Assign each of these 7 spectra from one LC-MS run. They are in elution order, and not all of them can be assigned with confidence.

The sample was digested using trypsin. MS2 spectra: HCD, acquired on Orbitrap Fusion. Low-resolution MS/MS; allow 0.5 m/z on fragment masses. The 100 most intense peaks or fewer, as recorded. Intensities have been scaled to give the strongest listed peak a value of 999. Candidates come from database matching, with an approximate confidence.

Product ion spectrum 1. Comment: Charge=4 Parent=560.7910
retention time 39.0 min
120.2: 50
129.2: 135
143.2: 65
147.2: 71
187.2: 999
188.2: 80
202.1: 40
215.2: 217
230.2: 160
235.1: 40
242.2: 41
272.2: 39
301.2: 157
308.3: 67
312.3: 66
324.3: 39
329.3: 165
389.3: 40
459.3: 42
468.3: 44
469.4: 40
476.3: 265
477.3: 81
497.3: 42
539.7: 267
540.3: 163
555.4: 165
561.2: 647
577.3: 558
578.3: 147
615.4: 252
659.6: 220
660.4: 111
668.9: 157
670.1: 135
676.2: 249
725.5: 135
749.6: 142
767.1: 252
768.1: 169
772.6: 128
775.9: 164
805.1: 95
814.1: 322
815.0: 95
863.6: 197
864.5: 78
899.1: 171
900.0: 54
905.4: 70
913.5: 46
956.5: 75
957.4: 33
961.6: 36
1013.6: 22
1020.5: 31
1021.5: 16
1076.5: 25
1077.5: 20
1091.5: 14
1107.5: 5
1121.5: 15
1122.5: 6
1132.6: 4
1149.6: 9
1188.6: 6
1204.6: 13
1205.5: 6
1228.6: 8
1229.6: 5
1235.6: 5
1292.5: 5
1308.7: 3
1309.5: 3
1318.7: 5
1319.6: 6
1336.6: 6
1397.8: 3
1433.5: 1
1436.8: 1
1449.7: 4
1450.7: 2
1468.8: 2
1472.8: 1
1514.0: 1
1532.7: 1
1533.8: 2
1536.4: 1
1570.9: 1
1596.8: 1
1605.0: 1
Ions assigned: 120.2: immonium F | 187.2: a2+ | 215.2: b2+ | 272.2: y2+ | 301.2: a3+ | 329.3: y3+ or b3+ | 459.3: y4-NH3+ | 476.3: y4+ | 477.3: y4+ M+1 | 497.3: b5-H2O+ | 555.4: b15+++ | 577.3: y5+ | 578.3: y5+ M+1 | 659.6: b12-H2O++ | 676.2: y18+++ | 725.5: b13++ | 749.6: y13++ | 767.1: b14-H2O++ | 775.9: b14++ | 805.1: y14-H2O++ | 814.1: y14++ | 863.6: y15++ | 899.1: y16++ | 905.4: y8+ | 1013.6: y18++ | 1020.5: y9+ | 1021.5: y9+ M+1 | 1228.6: y11+ | 1229.6: y11+ M+1 | 1449.7: b13+ | 1450.7: b13+ M+1
Best hit: TLNDAVEVK[+42.0106]HADNTLTFGPR - 75%

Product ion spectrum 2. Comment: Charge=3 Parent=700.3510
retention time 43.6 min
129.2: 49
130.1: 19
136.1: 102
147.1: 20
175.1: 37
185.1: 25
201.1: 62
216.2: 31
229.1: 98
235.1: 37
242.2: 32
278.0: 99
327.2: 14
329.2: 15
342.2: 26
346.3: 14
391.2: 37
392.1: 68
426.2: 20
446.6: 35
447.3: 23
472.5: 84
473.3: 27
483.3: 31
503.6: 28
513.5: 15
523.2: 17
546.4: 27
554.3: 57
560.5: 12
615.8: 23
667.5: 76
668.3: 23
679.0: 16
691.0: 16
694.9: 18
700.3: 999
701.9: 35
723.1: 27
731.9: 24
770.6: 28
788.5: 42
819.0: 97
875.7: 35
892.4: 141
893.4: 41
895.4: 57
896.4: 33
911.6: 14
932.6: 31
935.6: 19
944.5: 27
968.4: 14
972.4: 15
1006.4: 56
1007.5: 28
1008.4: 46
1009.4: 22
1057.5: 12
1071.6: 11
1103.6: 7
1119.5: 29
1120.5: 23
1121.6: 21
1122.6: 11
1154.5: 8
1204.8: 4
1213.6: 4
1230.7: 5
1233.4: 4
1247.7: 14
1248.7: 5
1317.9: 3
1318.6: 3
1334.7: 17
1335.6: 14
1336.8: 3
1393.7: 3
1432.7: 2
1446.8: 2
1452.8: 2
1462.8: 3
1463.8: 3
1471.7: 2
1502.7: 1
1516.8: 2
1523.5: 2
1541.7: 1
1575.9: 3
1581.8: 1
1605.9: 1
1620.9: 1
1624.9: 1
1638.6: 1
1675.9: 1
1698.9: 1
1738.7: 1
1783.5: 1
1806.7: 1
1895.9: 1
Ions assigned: 136.1: immonium Y | 175.1: y1+ | 201.1: a2+ | 229.1: b2+ | 242.2: y5++ | 278.0: y6++ | 392.1: b3+ | 426.2: y4+ | 446.6: y9++ | 483.3: y5+ | 503.6: y10++ | 523.2: b4+ | 554.3: y6+ | 560.5: y11++ | 667.5: y7+ | 892.4: y9+ | 893.4: y9+ M+1 | 1006.4: y10+ | 1007.5: y10+ M+1 | 1119.5: y11+ | 1120.5: y11+ M+1 | 1230.7: y12-H2O+ | 1432.7: b12+
Best hit: VEYMLQSQ[+0.9840]INPQLAGHGGR - 40%; else VEYMLQSQIN[+0.9840]PQLAGHGGR - 25%; else VEYMLQSQINPQLAGHGGR via the M+1 peak - 20%; else VEYMLQSQINPQ[+0.9840]LAGHGGR - 5%

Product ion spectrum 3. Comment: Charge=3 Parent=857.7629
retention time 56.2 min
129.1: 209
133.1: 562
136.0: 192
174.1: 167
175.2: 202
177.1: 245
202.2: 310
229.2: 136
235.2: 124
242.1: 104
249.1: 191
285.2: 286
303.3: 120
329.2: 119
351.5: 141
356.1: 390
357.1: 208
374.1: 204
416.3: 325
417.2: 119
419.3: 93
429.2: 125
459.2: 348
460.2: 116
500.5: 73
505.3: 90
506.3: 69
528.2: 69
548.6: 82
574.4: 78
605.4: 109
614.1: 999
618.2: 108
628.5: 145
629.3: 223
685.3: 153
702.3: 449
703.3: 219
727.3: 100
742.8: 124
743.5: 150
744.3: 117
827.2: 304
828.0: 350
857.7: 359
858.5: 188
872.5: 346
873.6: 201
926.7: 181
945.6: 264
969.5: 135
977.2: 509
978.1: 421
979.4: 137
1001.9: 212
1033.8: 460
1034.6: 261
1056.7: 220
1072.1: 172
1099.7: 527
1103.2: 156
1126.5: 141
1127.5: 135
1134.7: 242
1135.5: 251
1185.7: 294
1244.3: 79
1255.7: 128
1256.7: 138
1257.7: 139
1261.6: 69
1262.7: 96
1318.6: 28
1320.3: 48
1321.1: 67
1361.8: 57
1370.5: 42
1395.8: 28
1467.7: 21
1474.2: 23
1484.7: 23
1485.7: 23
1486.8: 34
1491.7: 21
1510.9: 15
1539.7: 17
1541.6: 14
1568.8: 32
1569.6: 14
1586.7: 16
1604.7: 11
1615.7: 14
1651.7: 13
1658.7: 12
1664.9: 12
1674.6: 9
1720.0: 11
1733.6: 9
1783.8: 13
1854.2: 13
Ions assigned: 129.1: y1-H2O+ | 174.1: a2+ | 202.2: b2+ | 285.2: b3-H2O+ or y2-H2O+ | 303.3: y2+ or b3+ | 356.1: b4-H2O+ | 374.1: b4+ | 416.3: y3+ | 417.2: y3+ M+1 | 505.3: b5+ | 574.4: y9++ | 618.2: b6+ | 702.3: b7-NH3+ | 703.3: b7-NH3+ M+1 | 872.5: y7+ | 873.6: y7+ M+1 | 977.2: y16++ | 1033.8: y17++ | 1099.7: y18++ | 1135.5: y19++ or b20++ | 1185.7: y20++ | 1262.7: y10+ | 1361.8: y11+ | 1604.7: y13+
Best hit: NSTAMLTTFNEVN[+0.9840]M[+15.9949]KPIMDLRK - 80%; else NSTAMLTTFNEVNM[+15.9949]KPIMDLR[+0.9840]K - 10%
The fragments leave the site open.

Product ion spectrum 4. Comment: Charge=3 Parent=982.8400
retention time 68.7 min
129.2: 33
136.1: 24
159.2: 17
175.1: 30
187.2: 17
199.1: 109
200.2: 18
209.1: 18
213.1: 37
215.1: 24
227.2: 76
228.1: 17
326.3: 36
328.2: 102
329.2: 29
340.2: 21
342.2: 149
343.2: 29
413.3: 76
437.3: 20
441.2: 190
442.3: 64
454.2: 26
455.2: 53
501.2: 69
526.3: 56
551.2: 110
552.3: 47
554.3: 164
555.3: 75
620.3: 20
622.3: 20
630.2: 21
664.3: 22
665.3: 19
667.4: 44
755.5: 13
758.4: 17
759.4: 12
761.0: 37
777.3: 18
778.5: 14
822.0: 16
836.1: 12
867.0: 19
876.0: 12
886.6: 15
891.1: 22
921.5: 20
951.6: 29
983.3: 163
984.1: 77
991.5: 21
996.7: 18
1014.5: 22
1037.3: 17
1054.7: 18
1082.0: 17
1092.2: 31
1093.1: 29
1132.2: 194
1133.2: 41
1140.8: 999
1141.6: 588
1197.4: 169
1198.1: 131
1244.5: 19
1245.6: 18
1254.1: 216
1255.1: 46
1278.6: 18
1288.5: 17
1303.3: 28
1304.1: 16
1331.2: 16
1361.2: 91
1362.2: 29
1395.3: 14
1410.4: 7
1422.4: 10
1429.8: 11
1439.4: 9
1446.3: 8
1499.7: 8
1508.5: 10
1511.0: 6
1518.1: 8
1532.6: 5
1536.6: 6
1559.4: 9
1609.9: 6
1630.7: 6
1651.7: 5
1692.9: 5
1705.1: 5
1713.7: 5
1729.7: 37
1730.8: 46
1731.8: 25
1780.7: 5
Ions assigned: 175.1: y1+ | 199.1: a2+ | 227.2: b2+ | 342.2: b3+ | 413.3: a4+ | 441.2: b4+ | 442.3: b4+ M+1 | 501.2: y5+ | 526.3: a5+ | 554.3: b5+ | 555.3: b5+ M+1 | 630.2: y6+ | 667.4: b6+ | 1014.5: y9+ | 1092.2: y19++ | 1140.8: y20++ | 1197.4: y21++ | 1303.3: y23++ | 1361.2: y24++ | 1729.7: y15+ | 1730.8: y15+ M+1
Best hit: ILDVLIPPAK[+43.0058]NNWGQTEQQQEPSAAR - 40%

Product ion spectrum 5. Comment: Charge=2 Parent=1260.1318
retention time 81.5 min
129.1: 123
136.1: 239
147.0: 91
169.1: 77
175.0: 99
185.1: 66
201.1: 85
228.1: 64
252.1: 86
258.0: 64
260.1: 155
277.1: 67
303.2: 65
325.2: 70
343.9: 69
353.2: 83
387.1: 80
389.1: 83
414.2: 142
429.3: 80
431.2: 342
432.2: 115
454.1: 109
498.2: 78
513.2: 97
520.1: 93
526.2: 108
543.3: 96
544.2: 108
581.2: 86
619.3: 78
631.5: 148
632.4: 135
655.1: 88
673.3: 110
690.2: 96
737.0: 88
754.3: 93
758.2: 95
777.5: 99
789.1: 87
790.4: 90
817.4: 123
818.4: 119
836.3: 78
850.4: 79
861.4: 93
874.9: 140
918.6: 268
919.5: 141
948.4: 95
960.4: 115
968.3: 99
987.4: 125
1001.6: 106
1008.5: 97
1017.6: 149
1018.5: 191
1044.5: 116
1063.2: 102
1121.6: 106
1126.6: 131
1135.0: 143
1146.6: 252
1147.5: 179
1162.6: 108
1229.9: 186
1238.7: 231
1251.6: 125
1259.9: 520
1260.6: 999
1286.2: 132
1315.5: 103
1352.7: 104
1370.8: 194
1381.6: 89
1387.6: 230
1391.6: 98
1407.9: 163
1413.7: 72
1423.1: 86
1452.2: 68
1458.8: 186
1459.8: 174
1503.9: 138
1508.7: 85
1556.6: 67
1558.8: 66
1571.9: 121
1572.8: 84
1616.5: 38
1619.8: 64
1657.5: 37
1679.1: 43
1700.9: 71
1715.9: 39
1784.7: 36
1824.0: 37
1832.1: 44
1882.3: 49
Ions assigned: 129.1: y1-H2O+ | 147.0: y1+ | 260.1: b2+ | 414.2: b3-NH3+ | 431.2: b3+ | 432.2: b3+ M+1 | 544.2: b4-H2O+ or y6+ | 631.5: y7+ | 673.3: b5-NH3+ | 777.5: y16-H2O++ | 817.4: y9+ | 918.6: y10+ | 919.5: y10+ M+1 | 948.4: b7+ | 1017.6: y11+ | 1044.5: b8-NH3+ | 1146.6: y12+ | 1147.5: y12+ M+1 | 1458.8: y15+ | 1459.8: y15+ M+1 | 1571.9: y16+ | 1572.8: y16+ M+1 | 1700.9: y17+
Best hit: MQK[+43.0058]MQEEIAQLEVTGESGAGLVK - 90%
Calculated mass: 2518.2407 Da; Precursor mass error: +3.3 ppm; Residues whose order the peaks leave open: M1-Q2, M4-E6, A9-L11, G15-E16, S17-V22

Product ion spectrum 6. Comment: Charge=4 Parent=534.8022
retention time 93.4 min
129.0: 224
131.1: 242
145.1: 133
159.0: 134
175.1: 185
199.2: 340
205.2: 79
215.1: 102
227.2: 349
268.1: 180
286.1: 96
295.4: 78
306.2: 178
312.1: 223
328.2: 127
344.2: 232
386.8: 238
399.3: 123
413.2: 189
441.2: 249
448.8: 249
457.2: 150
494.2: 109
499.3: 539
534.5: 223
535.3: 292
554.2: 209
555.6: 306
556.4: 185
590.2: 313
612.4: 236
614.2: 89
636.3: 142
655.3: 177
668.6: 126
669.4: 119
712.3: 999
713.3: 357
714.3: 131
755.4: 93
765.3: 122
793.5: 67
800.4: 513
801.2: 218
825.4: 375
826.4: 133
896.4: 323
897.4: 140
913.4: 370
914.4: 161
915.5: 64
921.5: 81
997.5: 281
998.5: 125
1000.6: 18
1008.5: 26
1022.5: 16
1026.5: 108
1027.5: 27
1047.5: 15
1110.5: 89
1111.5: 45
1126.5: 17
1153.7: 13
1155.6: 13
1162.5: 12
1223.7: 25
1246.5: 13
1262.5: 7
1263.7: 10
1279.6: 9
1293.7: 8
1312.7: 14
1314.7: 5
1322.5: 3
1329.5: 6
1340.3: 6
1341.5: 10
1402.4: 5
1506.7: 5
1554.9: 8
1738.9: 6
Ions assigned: 131.1: a2+ | 159.0: b2+ | 175.1: y1+ | 295.4: b6++ | 312.1: y2+ | 328.2: y5++ | 344.2: b7++ | 413.2: y7++ | 441.2: y3+ | 448.8: y8++ | 457.2: b9++ | 499.3: y9++ | 554.2: y4+ | 555.6: y10++ | 590.2: b6+ | 655.3: y5+ | 712.3: y6+ | 713.3: y6+ M+1 | 800.4: b8+ | 801.2: b8+ M+1 | 825.4: y7+ | 826.4: y7+ M+1 | 896.4: y8+ | 897.4: y8+ M+1 | 913.4: b9+ | 914.4: b9+ M+1 | 997.5: y9+ | 998.5: y9+ M+1 | 1008.5: b10-H2O+ | 1026.5: b10+ | 1027.5: b10+ M+1 | 1110.5: y10+ | 1111.5: y10+ M+1 | 1223.7: y11+
Best hit: SAN[+0.9840]KGMPILLLTALGTIEHR - 95%
Calculated mass: 2135.1773 Da; Precursor mass error: +1.1 ppm; Residues whose order the peaks leave open: S1-A2, N3-M6

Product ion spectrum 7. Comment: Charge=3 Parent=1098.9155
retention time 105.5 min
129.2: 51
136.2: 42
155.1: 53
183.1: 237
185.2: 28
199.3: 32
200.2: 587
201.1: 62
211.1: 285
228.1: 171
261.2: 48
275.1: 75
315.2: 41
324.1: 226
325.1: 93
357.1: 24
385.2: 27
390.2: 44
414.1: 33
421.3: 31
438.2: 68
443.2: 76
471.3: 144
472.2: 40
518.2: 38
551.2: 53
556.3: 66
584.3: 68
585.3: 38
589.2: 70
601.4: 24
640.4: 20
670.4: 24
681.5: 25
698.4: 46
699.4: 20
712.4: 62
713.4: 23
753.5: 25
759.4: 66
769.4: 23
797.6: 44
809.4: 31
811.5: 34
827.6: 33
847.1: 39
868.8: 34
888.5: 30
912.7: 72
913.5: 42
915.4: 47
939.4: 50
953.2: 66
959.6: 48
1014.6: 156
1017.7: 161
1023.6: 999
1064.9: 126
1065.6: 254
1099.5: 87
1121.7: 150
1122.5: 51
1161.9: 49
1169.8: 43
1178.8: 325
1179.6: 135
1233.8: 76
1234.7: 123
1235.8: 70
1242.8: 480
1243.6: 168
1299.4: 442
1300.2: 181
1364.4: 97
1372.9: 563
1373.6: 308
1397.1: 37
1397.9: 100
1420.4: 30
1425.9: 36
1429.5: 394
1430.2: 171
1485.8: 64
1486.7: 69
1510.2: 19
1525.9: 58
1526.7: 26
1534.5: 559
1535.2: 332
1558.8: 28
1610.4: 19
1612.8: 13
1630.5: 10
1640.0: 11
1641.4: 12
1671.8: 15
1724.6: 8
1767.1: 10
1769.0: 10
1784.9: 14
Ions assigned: 136.2: immonium Y | 200.2: a2+ or y2-H2O+ | 211.1: b2-NH3+ | 228.1: b2+ | 275.1: y3+ | 390.2: y4+ | 421.3: b4-NH3+ | 438.2: b4+ | 518.2: y5+ | 551.2: b5+ | 589.2: y6+ | 681.5: b6-NH3+ | 698.4: b6+ | 699.4: b6+ M+1 | 759.4: y8+ | 797.6: y15++ | 811.5: b7+ | 847.1: y16++ | 888.5: y9+ | 912.7: y17++ | 939.4: b8+ | 959.6: y10+ | 1014.6: y19++ | 1017.7: y28-NH3+++ or y28-H2O+++ | 1023.6: y28+++ | 1064.9: y20++ | 1121.7: y21++ | 1178.8: y22++ | 1234.7: y12-NH3+ | 1235.8: y12-NH3+ M+1 | 1242.8: y23++ | 1299.4: y24++ | 1372.9: y25++ | 1429.5: y26++ | 1485.8: y27++ | 1534.5: y28++
Best hit: NIPLLFLQNITGFMVGRD[+14.0157]YEAEGIAKDGAK - 45%; else NIPLLFLQNITGFMVGRDYE[+14.0157]AEGIAKDGAK - 25%; else NIPLLFLQNITGFMVGR[+14.0157]DYEAEGIAKDGAK - 20%
The fragments leave the site open.